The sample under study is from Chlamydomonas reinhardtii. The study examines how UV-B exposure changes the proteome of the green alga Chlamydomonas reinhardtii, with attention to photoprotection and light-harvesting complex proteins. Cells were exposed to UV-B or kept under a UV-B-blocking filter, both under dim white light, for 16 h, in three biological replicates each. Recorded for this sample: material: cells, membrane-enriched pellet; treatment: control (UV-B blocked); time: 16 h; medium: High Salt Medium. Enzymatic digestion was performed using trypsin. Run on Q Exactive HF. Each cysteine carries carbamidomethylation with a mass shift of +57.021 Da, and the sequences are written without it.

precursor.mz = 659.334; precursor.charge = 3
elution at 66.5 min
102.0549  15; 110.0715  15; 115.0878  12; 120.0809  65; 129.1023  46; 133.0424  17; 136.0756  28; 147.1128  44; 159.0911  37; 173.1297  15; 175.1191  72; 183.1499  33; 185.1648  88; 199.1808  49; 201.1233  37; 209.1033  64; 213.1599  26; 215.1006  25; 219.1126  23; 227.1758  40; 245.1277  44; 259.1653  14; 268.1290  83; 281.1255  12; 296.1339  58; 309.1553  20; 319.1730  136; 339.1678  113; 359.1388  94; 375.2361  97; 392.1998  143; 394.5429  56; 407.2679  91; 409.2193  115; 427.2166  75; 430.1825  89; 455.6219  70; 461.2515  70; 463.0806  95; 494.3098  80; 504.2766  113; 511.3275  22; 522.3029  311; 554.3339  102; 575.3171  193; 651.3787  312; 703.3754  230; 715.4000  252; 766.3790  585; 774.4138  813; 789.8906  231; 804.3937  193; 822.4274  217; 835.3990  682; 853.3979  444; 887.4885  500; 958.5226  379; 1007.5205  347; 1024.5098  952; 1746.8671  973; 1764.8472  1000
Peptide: AHSLIEDSVDSGNPFFLK
P(correct): 99%
PTMs: none; Molecular formula: C89H134N22O29; Intensity explained: 34%; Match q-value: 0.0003; From protein: Sulfatase N-terminal domain-containing protein (CHLRE_04g226050v5, A0A2K3DUM3); Measured neutral mass: 1974.980 Da; Order taken from the database: A1-H2, E6-D7, D10-P14, F16-L17
Assigned peaks: 1024.5098 y9+, 835.3990 b8-H2O+, 766.3790 b7+, 853.3979 b8+, 522.3029 b5+, 392.1998 int(PFF), 409.2193 b4+, 554.3339 y4+, 407.2679 y3+, 494.3098 a5+, 120.0809 Imm-F, 209.1033 b2+, 296.1339 b3+, 129.1023 y1-H2O+, 147.1128 y1+, 102.0549 Imm-E, 110.0715 Imm-H